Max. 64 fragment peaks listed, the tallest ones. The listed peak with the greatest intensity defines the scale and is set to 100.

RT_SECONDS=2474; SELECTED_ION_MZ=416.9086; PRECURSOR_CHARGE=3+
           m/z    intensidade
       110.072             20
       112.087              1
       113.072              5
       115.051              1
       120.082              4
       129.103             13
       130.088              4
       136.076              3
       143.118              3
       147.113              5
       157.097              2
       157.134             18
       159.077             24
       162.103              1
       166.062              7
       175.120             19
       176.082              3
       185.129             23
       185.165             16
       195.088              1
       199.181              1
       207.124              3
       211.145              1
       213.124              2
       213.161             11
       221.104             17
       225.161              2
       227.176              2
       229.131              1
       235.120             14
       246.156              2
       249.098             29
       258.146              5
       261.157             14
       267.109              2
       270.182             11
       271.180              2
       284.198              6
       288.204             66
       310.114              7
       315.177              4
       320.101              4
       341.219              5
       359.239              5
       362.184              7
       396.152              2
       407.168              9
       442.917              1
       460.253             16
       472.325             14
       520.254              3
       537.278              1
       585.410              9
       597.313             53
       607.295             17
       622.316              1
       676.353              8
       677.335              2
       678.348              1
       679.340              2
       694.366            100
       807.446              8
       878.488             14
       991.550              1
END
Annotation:
| m/z | ion |
|---|---|
| 694.366 | y6 |
| 288.204 | y2 |
| 597.313 | y5 |
| 159.077 | b2 |
| 185.129 | IA internal |
| 110.072 | immonium H |
| 175.120 | y1 |
| 157.134 | IA-CO internal |
| 185.165 | VI-CO internal |
| 460.253 | y4 |
| 878.488 | y8 |
| 235.120 | PH internal |
| 129.103 | GV-CO internal |
| 270.182 | GVI internal |
| 213.161 | VI internal |
| 407.168 | PHGD internal |
| 807.446 | y7 |
| 676.353 | y6-H2O |
| 310.114 | HGD internal |
| 284.198 | VIA internal |
| 258.146 | b3 |
| 341.219 | GVIA internal |
| 207.124 | PH-CO internal |
| 520.254 | PHGDL internal |
| 677.335 | y6-NH3 |
| 157.097 | GV internal |
| 271.180 | y2-NH3 |
| 195.088 | HG internal |
| 211.145 | LP internal |
| 112.087 | immonium R-NH3 |
Shortlist:
1. TGVIALPHGDLR - 0.99
Modified residues: none | Chemical formula: C55H93N17O16 | Bonds covered: 9 of 11 | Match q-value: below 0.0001 | Protein match: Queuine tRNA-ribosyltransferase (tgt, A0A0B7GVY5) | Protein positions: 20-31 | Measured neutral mass: 1247.704 Da

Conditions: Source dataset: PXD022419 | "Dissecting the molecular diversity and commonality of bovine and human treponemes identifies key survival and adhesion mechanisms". Experimental condition: material: cell pellet. The sample was digested using trypsin. Mass spectrometer used: Q Exactive.